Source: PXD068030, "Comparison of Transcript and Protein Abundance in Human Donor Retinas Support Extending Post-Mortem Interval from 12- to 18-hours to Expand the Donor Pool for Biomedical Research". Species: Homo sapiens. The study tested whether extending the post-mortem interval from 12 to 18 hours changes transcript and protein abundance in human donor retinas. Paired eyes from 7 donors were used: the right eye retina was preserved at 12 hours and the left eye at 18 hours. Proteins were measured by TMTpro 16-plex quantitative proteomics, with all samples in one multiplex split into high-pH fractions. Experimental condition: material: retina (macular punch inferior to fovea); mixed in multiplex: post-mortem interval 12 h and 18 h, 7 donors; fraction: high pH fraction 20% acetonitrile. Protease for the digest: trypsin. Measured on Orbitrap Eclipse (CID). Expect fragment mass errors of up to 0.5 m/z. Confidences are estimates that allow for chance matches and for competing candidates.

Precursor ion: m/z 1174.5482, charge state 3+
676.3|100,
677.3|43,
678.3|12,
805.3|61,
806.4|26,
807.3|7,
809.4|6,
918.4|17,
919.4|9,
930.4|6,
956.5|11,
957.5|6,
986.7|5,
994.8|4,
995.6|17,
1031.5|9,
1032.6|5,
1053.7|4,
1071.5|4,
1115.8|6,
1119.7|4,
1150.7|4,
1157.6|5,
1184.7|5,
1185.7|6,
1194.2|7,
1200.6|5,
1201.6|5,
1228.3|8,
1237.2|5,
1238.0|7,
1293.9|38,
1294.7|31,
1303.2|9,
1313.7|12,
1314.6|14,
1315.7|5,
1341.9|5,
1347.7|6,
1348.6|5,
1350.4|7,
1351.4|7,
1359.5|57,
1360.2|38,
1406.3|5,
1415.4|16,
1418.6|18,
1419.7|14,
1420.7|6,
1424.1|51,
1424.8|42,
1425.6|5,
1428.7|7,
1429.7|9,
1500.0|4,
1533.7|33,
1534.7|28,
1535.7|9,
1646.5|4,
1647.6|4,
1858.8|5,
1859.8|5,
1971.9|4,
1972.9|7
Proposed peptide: [TMTpro]-TQQFFDEM[Oxidation]ADPDLLEESSSLLEPSEMGR
How sure: 90%
Competing matches: n/a
Calculated mass: 3520.6186 Da | Error: +1.2 ppm | Share of listed intensity explained: 62% | Cleavages seen: 13 of 27 | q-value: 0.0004 | Protein's organism: Homo sapiens | Precursor neutral mass: 3520.623 Da
Fragment assignments: 676.3 y6; 805.3 y7; 918.4 y8; 1031.5 y9; 809.4 b4; 956.5 b5; 1071.5 b6; 1200.6 b7; 1347.7 b8; 1418.6 b9; 1533.7 b10; 1858.8 b13; 1971.9 b14; 1359.5 b21(2+); 1424.1 b22(2+); 1237.2 b19-18(2+); 1293.9 b20-18(2+); 677.3 y6+i; 806.4 y7+i; 919.4 y8+i; 957.5 b5+i; 1032.6 y9+i; 1201.6 b7+i; 1348.6 b8+i; 1419.7 b9+i; 1534.7 b10+i; 1859.8 b13+i